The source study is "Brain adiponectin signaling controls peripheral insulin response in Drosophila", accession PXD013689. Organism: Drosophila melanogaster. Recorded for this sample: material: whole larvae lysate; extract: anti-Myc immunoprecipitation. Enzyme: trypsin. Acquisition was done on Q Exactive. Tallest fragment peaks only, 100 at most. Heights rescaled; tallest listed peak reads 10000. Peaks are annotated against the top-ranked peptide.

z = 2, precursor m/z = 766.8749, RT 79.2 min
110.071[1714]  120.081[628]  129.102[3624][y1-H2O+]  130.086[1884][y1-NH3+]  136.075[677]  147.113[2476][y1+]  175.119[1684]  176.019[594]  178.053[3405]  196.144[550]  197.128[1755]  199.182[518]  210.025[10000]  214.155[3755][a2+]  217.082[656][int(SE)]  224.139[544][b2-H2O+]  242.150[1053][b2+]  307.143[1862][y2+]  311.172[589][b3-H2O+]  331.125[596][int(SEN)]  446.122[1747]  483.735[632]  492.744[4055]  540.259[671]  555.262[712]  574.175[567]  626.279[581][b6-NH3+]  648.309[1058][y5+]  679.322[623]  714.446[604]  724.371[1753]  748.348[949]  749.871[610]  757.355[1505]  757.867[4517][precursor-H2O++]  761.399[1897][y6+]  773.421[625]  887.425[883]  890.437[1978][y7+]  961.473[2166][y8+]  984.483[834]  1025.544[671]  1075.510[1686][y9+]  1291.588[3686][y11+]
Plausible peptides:
  QLSENAEINNLC[Carbamidomethyl]K (secure, 99%)
Monoisotopic mass: 1531.7301 Da
Precursor error: +3.4 ppm
Backbone bonds with an ion: 8 of 12
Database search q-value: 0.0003
Measured neutral mass: 1531.735 Da
Order not fixed by the main ion series: Q1-L2, S3-E4, N9-L11